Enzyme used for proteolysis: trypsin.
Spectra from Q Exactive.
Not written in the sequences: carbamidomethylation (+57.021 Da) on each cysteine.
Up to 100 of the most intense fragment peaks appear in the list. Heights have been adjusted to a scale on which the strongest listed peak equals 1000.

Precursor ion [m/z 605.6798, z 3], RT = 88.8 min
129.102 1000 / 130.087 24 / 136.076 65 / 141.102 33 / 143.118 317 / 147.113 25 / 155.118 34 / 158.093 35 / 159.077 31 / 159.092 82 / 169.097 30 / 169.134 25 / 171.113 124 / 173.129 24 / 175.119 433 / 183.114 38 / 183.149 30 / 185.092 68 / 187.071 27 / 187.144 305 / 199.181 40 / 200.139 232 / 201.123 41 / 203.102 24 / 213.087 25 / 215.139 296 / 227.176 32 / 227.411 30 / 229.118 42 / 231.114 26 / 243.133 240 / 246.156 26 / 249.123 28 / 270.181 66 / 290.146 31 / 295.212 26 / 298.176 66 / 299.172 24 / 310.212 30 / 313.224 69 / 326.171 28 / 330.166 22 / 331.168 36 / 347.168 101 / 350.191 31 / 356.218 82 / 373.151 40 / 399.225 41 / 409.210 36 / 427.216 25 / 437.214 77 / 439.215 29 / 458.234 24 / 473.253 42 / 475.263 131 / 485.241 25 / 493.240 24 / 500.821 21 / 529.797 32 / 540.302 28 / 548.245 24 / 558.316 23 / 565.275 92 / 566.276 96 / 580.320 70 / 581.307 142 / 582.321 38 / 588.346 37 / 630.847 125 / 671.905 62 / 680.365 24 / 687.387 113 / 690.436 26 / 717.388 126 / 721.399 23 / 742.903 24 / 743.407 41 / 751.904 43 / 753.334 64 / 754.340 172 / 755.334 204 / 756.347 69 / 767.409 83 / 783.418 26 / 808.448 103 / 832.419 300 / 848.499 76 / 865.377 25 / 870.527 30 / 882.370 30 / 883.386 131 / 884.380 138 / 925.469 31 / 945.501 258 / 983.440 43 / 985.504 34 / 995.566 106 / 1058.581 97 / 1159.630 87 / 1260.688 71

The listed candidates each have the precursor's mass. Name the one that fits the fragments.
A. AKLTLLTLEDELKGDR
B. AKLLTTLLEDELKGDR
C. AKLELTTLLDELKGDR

It is C, AKLELTTLLDELKGDR. b and y ions matched: 11 for A, 11 for B and 21 for C.

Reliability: firm, 99%
Fragment assignments: y1-NH3 at 158.09 | y1 at 175.12 | b2-NH3 at 183.11 | b2 at 200.14 | y2 at 290.15 | b3-H2O at 295.21 | b3 at 313.22 | y3 at 347.17 | y6-H2O 2+ at 350.19 | internal LEL at 356.22 | y4-NH3 at 458.23 | y8 2+ at 473.25 | y4 at 475.26 | y9 2+ at 529.80 | y10 2+ at 580.32 | y5 at 588.35 | y11 2+ at 630.85 | y12 2+ at 687.39 | y6 at 717.39 | y13-H2O 2+ at 742.90 | y13-H2O 2+ isotope at 743.41 | y13 2+ at 751.90 | y14 2+ at 808.45 | y7 at 832.42 | b8 at 870.53 | y8 at 945.50 | y9 at 1058.58 | y10 at 1159.63 | y11 at 1260.69